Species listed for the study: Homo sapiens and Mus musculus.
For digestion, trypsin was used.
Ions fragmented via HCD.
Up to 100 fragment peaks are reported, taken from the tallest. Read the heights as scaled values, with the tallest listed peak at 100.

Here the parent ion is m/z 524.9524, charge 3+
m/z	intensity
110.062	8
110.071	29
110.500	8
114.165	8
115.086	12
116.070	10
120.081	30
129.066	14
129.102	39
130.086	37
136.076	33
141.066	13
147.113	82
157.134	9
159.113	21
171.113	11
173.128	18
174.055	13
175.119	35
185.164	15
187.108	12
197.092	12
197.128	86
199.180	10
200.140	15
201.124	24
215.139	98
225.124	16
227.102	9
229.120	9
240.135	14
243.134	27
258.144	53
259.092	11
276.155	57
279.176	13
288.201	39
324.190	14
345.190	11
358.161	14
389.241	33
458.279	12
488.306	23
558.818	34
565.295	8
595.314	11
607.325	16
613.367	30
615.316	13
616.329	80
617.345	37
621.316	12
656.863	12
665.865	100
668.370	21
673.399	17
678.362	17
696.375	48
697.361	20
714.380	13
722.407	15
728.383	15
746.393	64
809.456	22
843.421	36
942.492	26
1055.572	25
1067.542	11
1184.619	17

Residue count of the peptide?
It contains 13 residues.

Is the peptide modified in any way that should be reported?
No, none to report.

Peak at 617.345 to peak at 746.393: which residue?
A gap of 129.048 fits glutamate (E), residue mass 129.043.

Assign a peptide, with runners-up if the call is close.
ELVDRTIEEVIEK (very high, 99%)

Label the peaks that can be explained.
y(11)++ at 665.865 | a(2)+ at 215.139 | y(1)+ at 147.113 | y(10)++ at 616.329 | y(6)+ at 746.393 | y(2)+ at 276.155 | y(2)-H2O+ at 258.144 | b(6)-H2O+ at 696.375 | y(1)-H2O+ at 129.102 | y(1)-NH3+ at 130.086 | y(5)+ at 617.345 | y(9)++ at 558.818 | y(3)+ at 389.241 | b(2)+ at 243.134 | internal-EV-CO at 201.124 | y(4)+ at 488.306 | b(7)-H2O+ at 809.456 | b(10)+ at 1184.619 | y(10)-H2O++ at 607.325 | b(2)-H2O+ at 225.124 | y(6)-H2O+ at 728.383 | y(12)++ at 722.407 | b(3)-H2O+ at 324.190 | internal-EEV at 358.161 | b(6)+ at 714.380 | y(11)-H2O++ at 656.863 | b(9)-H2O+ at 1067.542 | internal-EE at 259.092 | b(5)-H2O+ at 595.314 | internal-EV at 229.120

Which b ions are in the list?
b2, b6 and b10.